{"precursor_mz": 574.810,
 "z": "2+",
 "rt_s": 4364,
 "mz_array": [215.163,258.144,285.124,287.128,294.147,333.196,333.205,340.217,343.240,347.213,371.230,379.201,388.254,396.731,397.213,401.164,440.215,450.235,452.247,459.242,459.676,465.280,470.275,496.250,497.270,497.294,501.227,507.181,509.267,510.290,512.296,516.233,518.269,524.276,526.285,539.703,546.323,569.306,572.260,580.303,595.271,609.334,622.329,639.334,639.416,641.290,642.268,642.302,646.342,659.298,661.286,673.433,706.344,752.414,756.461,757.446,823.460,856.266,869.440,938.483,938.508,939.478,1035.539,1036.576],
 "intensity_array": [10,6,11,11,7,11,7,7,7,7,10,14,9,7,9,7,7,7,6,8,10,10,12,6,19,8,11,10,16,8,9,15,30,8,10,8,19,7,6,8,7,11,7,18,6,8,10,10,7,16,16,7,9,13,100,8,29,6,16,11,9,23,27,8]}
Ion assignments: 379.201 is b4-H2O; 397.213 is b4; 509.267 is y9-H2O++; 510.290 is b5; 518.269 is y9++; 639.334 is b6; 752.414 is y6; 823.460 is y7; 938.483 is y8; 1035.539 is y9
Top hit: IPDAIESYLK
Probability correct: 0.99
Mods: none | Theoretical neutral mass: 1147.6125 Da | Matched intensity: 22% | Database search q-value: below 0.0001 | Protein: Probable clathrin heavy chain (chc1, Q10161) | Organism: Schizosaccharomyces pombe | Observed mass: 1147.605 Da | Order taken from the database: S7-K10

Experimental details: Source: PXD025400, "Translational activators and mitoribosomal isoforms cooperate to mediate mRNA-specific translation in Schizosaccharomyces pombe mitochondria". The analysed material came from Schizosaccharomyces pombe 927. The study identifies translational activators (Cbp7, Cbp8) and partners controlling Cytb and Cox1 synthesis in fission yeast mitochondria. cMyc-tagged Cbp7, Mrh5 and Ppr4 were immunoprecipitated from mitochondrial extracts, with an untagged wild type as control, and co-purifying proteins were identified by LC-MS/MS. Conditions of this sample: material: mitochondria; extract: anti-cMyc immunoprecipitate. Protease used: trypsin. The spectra were recorded on timsTOF Pro.